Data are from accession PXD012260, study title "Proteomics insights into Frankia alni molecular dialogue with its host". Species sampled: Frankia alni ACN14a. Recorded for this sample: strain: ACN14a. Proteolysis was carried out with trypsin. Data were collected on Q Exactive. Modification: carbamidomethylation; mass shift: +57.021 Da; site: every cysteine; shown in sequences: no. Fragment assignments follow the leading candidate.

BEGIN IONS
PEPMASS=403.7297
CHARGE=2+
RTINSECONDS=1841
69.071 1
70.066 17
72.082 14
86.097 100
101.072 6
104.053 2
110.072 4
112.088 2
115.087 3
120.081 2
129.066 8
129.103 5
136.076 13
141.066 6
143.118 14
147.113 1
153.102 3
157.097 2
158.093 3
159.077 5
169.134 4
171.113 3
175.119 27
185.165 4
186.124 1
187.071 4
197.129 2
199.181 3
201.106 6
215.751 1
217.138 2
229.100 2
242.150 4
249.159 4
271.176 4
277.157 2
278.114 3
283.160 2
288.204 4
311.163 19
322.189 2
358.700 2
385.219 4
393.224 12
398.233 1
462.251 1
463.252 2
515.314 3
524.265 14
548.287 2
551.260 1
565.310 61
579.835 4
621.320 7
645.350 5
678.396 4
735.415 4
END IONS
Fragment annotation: L/I immonium at 86.097; a2 at 101.072; R-NH3 immonium at 112.088; b2 at 129.066; Y immonium at 136.076; int(GI-CO) at 143.118; y1-NH3 at 158.093; int(GI) at 171.113; y1 at 175.119; b3 at 242.150; int(IY-CO) at 249.159; y2-NH3 at 271.176; int(IY) at 277.157; int(YN) at 278.114; y4²⁺ at 283.160; y2 at 288.204; y3-NH3 at 385.219; y4-NH3 at 548.287; y4 at 565.310; y5 at 678.396; y6 at 735.415
Interpretation: AGIYNLR, 0.99
Elemental formula: C36H59N11O10
Precursor mass error: +0.3 ppm
Intensity explained: 62%
Bond coverage: 5 of 6
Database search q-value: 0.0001
Source protein: Acyl-ACP desaturase (FRAAL0670, Q0RSW0)
Protein positions: 238-244
Taxon: Frankia alni
Precursor neutral mass: 805.445 Da
Order not shown by the fragments: Y4-N5